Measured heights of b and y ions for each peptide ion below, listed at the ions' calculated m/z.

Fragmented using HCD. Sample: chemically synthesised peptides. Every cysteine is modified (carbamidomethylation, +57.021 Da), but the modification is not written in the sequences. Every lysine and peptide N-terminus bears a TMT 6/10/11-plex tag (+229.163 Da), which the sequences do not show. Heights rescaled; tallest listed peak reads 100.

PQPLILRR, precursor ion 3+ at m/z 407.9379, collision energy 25
175.119 : 100 "y1"
222.656 : 6 "y3 2+"
279.198 : 6 "y4 2+"
331.220 : 6 "y2"
384.266 : 16 "y6 2+"
444.304 : 21 "y3"
455.282 : 80 "b2"
524.347 : 55 "b7 2+"
557.388 : 21 "y4"
665.418 : 24 "b4"
670.472 : 3 "y5"
767.525 : 6 "y6"
778.502 : 8 "b5"

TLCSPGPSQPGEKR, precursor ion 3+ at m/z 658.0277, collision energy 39
175.119 : 37 "y1"
266.692 : 37 "y2 2+"
331.218 : 58 "b1"
359.724 : 3 "y4 2+"
408.250 : 50 "y5 2+"
444.302 : 41 "b2"
472.280 : 8 "y6 2+"
515.796 : 3 "y7 2+"
532.377 : 17 "y2"
564.322 : 31 "y8 2+"
592.833 : 17 "y9 2+"
604.333 : 63 "b3"
641.359 : 95 "y10 2+"
684.875 : 31 "y11 2+"
691.365 : 100 "b4"
718.441 : 8 "y4"
764.891 : 28 "y12 2+"
815.494 : 80 "y5"
821.433 : 25 "y13 2+"
845.439 : 65 "b6"
899.482 : 19 "b13 2+"
943.552 : 5 "y6"
1029.524 : 10 "b8"
1030.584 : 10 "y7"
1127.637 : 11 "y8"
1157.582 : 10 "b9"
1184.658 : 11 "y9"
1281.711 : 19 "y10"
1368.743 : 5 "y11"

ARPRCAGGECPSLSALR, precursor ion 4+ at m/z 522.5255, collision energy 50
175.119 : 100 "y1"
229.158 : 6 "b2 2+"
288.203 : 12 "y2"
301.207 : 11 "b1"
333.522 : 4 "b7 3+"
352.529 : 4 "b8 3+"
355.735 : 5 "b4 2+"
359.240 : 12 "y3"
395.543 : 9 "b9 3+"
446.272 : 59 "y4"
448.887 : 3 "b10 3+"
457.308 : 5 "b2"
499.779 : 11 "b7 2+"
528.290 : 15 "b8 2+"
559.356 : 29 "y5"
592.811 : 29 "b9 2+"
638.328 : 4 "b16 3+"
646.388 : 37 "y6"
743.441 : 23 "y7"

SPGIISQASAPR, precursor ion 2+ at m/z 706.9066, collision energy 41
175.119 : 27 "y1"
272.172 : 44 "y2"
317.202 : 100 "b1"
343.209 : 15 "y3"
414.255 : 1 "b2"
430.241 : 16 "y4"
471.276 : 36 "b3"
501.278 : 17 "y5"
548.809 : 2 "y11 2+"
584.361 : 97 "b4"
629.337 : 12 "y6"
697.445 : 42 "b5"
716.369 : 37 "y7"
784.477 : 20 "b6"
829.453 : 29 "y8"
912.535 : 15 "b7"
942.537 : 7 "y9"
983.572 : 10 "b8"
999.558 : 22 "y10"
1070.604 : 10 "b9"
1096.611 : 99 "y11"
1141.641 : 3 "b10"

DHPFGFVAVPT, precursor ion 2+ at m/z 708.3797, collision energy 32
217.118 : 100 "y2"
316.187 : 4 "y3"
345.197 : 4 "b1"
392.203 : 32 "b5 2+"
465.737 : 98 "b6 2+"
482.256 : 29 "b2"
515.271 : 97 "b7 2+"
550.790 : 82 "b8 2+"
579.309 : 1 "b3"
600.324 : 3 "b9 2+"
726.377 : 4 "b4"
783.399 : 4 "b5"
930.467 : 8 "b6"
1029.536 : 8 "b7"
1100.573 : 23 "b8"
1199.641 : 15 "b9"

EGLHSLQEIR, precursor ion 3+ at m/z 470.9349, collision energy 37
175.119 : 21 "y1"
288.203 : 36 "y2"
333.692 : 27 "b4 2+"
359.213 : 8 "b1"
377.208 : 23 "b5 2+"
416.234 : 48 "b2"
417.246 : 15 "y3"
433.750 : 3 "b6 2+"
441.743 : 4 "y7 2+"
497.780 : 4 "b7 2+"
498.285 : 2 "y8 2+"
529.318 : 100 "b3"
545.304 : 29 "y4"
562.301 : 2 "b8 2+"
658.388 : 25 "y5"
666.377 : 5 "b4"
745.420 : 52 "y6"
753.409 : 3 "b5"
882.479 : 3 "y7"

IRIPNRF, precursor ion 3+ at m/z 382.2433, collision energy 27
166.086 : 7 "y1"
250.181 : 53 "b2 2+"
267.145 : 28 "y4 2+"
306.723 : 13 "b3 2+"
322.187 : 3 "y2"
323.687 : 2 "y5 2+"
343.254 : 15 "b1"
355.250 : 2 "b4 2+"
401.738 : 5 "y6 2+"
412.271 : 16 "b5 2+"
436.230 : 14 "y3"
533.283 : 100 "y4"
646.367 : 12 "y5"